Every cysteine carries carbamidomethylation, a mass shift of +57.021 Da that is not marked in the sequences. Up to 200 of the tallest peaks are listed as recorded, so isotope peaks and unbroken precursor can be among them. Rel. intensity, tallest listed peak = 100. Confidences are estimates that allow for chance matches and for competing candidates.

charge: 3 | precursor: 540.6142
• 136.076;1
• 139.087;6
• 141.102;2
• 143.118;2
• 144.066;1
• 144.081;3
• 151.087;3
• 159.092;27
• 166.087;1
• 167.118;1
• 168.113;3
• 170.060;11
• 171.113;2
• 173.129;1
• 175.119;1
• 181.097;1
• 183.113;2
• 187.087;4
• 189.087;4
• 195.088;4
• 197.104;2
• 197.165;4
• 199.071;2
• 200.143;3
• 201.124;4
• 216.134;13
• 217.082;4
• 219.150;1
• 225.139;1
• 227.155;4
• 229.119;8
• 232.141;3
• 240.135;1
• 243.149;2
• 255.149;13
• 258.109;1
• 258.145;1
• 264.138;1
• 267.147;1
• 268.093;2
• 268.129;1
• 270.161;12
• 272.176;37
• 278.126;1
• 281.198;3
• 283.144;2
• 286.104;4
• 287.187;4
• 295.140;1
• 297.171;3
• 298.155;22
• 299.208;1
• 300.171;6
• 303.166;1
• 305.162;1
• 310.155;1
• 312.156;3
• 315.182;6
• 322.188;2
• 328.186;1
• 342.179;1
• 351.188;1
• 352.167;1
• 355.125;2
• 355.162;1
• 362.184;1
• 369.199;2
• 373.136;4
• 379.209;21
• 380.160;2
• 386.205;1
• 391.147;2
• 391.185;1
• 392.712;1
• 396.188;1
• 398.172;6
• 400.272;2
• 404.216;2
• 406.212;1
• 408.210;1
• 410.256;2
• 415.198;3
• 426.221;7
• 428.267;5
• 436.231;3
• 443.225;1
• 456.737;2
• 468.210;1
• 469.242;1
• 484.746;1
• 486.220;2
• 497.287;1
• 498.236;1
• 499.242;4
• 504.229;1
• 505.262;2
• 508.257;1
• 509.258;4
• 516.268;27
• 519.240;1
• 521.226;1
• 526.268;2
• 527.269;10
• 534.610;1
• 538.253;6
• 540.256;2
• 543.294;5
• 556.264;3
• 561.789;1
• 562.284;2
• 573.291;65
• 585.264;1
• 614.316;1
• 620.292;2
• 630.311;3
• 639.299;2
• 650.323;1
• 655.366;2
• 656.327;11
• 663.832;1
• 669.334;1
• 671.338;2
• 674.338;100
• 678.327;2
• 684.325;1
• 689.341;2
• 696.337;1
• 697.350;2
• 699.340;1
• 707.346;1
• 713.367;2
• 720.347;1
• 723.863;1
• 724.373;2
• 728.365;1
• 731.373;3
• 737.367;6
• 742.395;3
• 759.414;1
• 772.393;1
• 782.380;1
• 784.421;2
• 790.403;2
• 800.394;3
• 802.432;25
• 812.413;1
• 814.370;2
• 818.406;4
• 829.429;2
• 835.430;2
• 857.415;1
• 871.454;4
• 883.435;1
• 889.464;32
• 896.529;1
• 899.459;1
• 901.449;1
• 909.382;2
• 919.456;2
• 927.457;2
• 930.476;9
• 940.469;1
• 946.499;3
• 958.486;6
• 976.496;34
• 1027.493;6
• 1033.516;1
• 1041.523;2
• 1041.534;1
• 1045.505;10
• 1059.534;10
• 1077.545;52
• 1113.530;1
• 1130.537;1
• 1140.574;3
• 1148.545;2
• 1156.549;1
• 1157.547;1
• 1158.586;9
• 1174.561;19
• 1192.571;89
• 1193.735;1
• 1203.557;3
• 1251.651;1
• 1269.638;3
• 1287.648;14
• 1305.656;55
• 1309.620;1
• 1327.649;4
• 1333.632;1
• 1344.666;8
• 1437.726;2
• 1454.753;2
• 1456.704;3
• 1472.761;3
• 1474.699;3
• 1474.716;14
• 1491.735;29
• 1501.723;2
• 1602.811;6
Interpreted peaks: 166.087: y1 +F, 322.188: y2 +R, 379.209: y3 +G, 516.268: y4 +H, 573.291: y5 +G, 674.338: y6 +T, 802.432: y7 +K, 889.464: y8 +S, 976.496: y9 +S, 1077.545: y10 +T, 1192.571: y11 +D, 1305.656: y12 +I, 1491.735: y13 +W, 315.182: b2 +KW, 428.267: b3 +I, 543.294: b4 +D, 731.373: b6 +TS, 818.406: b7 +S, 946.499: b8 +K, 1454.753: b13, 305.162: y2-NH3, 362.184: y3-NH3, 499.242: y4-NH3, 556.264: y5-NH3, 656.327: y6-H2O, 784.421: y7-H2O, 392.712: y7-H2O 2+, 871.454: y8-H2O, 436.231: y8-H2O 2+, 958.486: y9-H2O, 1059.534: y10-H2O, 1174.561: y11-H2O, 1287.648: y12-H2O, 1474.699: y13-NH3, 737.367: y13-H2O 2+, 297.171: b2-H2O, 298.155: b2-NH3, 410.256: b3-H2O, 526.268: b4-NH3, 713.367: b6-H2O, 800.394: b7-H2O, 1437.726: b13-NH3, 287.187: a2, 400.272: a3, 534.610: precursor-H2O 3+, 189.087: internal TS, 195.088: internal GH, 199.071: internal DT-H2O, 201.124: internal ID-CO, 216.134: internal SK, 217.082: internal DT, 229.119: internal ID, 272.176: internal WI-CO, 300.171: internal WI, 303.166: internal SSK, 351.188: internal HGR, 391.147: internal DTSS, 404.216: internal TSSK, 408.210: internal GHGR, 415.198: internal WID, 159.092: imm W
Top hit: KWIDTSSKTGHGRF
Chance of being right: 0.99
Alternative assignments: nothing close
Modifications: none
Chemical formula: C72H110N22O21
Monoisotopic mass: 1618.8216 Da
Explained intensity: 70%
Backbone bonds with an ion: 13 of 13
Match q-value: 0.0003
Protein: Large ribosomal subunit protein uL3 (rpl-3, P50880)
Residues the ladder does not order: none

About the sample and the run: Origin (species): Caenorhabditis elegans. Proteins were subjected to digestion with chymotrypsin.